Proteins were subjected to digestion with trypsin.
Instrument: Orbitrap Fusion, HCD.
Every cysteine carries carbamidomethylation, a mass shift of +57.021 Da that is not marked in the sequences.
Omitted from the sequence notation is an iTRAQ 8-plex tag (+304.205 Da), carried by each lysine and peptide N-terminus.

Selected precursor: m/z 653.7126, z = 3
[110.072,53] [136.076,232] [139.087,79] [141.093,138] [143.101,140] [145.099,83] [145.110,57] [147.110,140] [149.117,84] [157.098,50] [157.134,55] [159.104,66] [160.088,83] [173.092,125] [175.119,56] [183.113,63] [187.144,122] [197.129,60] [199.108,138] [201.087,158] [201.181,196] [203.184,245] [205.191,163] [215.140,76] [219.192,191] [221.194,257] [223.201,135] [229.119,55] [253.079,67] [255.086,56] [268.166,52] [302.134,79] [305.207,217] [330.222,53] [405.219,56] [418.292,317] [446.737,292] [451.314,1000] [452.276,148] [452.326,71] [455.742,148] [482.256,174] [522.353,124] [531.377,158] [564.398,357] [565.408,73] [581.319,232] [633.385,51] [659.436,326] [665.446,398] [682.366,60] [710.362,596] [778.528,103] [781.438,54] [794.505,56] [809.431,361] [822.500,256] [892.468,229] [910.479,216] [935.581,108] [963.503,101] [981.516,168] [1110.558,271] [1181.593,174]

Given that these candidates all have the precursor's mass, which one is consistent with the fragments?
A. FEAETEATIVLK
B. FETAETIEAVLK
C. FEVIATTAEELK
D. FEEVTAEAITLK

Chosen: D (FEEVTAEAITLK). Matches among the b and y ions: 4 for A, 5 for B, 5 for C and 12 for D.

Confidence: high
Peaks accounted for: 451.314 (y1 +K), 564.398 (y2 +L), 665.446 (y3 +T), 778.528 (y4 +I), 452.276 (b1 +F), 581.319 (b2 +E), 710.362 (b3 +E), 809.431 (b4 +V), 910.479 (b5 +T), 981.516 (b6 +A), 1110.558 (b7 +E), 1181.593 (b8 +A), 892.468 (b5-H2O), 963.503 (b6-H2O), 682.366 (a3), 781.438 (a4), 173.092 (TA internal), 201.087 (AE internal), 229.119 (EV internal), 302.134 (TAE internal)